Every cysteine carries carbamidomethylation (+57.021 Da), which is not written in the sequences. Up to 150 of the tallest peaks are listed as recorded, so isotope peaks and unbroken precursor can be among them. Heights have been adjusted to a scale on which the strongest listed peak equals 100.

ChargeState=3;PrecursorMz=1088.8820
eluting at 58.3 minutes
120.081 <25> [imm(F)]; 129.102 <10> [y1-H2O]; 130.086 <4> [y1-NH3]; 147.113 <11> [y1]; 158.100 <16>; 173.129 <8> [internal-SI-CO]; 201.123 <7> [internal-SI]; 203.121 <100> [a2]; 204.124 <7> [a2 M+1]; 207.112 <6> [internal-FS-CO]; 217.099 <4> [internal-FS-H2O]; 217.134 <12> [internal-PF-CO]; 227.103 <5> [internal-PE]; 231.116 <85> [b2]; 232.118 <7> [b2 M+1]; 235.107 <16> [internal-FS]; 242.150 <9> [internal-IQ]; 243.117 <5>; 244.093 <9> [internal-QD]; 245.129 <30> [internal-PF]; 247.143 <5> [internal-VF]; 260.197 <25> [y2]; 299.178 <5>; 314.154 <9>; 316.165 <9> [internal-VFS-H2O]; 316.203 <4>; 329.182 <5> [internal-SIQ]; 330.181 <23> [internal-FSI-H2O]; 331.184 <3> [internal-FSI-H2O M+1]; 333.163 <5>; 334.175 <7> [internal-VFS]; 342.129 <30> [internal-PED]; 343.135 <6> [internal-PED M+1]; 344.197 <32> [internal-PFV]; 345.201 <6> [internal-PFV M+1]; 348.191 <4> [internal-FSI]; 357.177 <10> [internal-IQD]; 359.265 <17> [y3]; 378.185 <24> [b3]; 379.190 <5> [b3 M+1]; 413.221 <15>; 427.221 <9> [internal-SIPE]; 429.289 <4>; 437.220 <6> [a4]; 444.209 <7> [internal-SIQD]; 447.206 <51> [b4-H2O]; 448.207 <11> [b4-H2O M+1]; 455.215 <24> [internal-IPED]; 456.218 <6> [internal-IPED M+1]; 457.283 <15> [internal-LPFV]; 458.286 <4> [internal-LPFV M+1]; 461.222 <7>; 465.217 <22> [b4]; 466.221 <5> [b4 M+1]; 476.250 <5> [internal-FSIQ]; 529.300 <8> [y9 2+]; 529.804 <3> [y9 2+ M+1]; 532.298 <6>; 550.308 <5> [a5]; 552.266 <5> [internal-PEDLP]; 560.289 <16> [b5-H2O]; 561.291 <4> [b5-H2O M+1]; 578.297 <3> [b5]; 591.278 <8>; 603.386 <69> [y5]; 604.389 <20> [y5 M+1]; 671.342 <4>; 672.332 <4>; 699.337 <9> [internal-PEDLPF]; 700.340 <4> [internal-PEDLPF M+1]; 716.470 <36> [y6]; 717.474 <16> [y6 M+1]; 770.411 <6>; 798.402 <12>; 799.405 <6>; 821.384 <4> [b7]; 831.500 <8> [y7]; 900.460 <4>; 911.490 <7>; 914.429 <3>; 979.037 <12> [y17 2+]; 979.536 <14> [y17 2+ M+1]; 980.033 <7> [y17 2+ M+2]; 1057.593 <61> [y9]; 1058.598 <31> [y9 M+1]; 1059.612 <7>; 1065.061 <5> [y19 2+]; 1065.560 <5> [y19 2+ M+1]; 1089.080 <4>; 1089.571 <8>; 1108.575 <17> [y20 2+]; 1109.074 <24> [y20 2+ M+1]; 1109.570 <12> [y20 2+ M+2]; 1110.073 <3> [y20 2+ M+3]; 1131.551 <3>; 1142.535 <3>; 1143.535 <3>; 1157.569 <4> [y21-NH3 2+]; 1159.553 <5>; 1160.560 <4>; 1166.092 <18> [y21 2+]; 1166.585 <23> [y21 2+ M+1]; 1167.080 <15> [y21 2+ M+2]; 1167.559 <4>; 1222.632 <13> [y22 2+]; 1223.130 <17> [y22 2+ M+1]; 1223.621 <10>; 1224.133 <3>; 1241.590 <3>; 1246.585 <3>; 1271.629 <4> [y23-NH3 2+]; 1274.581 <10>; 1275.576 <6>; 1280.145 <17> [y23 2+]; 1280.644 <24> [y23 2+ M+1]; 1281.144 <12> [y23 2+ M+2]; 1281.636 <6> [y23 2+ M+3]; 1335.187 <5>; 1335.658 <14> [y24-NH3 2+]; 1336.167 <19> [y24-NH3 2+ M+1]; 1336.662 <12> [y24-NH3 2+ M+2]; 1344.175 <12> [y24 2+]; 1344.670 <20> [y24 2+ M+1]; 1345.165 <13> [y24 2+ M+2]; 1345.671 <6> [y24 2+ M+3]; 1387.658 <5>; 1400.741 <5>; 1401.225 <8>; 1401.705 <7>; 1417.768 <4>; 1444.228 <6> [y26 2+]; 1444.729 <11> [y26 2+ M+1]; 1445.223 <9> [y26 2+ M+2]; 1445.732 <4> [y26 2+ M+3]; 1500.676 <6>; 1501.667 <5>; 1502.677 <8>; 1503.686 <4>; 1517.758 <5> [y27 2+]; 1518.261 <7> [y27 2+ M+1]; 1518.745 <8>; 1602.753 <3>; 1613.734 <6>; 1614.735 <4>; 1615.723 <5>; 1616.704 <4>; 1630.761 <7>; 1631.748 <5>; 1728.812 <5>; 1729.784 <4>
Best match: MVFSIQDIDSGDNGRIVCSIPEDLPFVLK
Match confidence: 0.99
Modifications: only the fixed ones
Elemental formula: C144H230N36O46S2
Calculated mass: 3263.6206 Da
Error: +1.1 ppm
Cleavages seen: 17 of 28
Neutral mass: 3263.624 Da

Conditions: Experimental condition: run type: standard. Ions fragmented via HCD. Origin: chemical peptide synthesis.